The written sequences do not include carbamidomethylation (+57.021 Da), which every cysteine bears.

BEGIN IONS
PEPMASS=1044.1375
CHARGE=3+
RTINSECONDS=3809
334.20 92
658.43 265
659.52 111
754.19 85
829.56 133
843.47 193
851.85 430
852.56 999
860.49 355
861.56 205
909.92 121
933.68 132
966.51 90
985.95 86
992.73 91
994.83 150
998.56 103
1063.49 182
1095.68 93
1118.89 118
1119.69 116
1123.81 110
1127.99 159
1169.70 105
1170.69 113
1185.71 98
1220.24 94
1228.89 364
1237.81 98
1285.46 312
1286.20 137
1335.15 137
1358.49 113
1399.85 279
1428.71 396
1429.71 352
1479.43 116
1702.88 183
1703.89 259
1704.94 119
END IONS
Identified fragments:
- y(15)++, 851.85
- b(12), 1428.71
- y(22)++, 1228.89
- y(7), 860.49
- b(12) 13C, 1429.71
- y(23)++, 1285.46
- y(5), 658.43
- y(7) 13C, 861.56
- y(15), 1702.88
- y(20)++, 1127.99
- y(18)++, 994.83
- b(21)-H2O++, 1170.69
- y(5) 13C, 659.52
- y(10), 1169.70
- b(2), 334.20
Match: FWEVISDEHGIDPTGS[+27.9949]YHGDSDLQLER - 25%; else FWEVISDEHGIDPT[+27.9949]GSYHGDSDLQLER - 15%; else something unlisted - 60%

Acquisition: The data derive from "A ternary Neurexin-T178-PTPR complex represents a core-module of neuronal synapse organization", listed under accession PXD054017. The study covers Mus musculus and Rattus norvegicus. Recorded for this sample: material: brain membrane fraction; treatment: affinity purification with anti-GBRG2; method: Orbitrap Elite, CID top10. Proteolytic enzyme: trypsin. Fragment masses are of low resolution, good to about 0.5 m/z.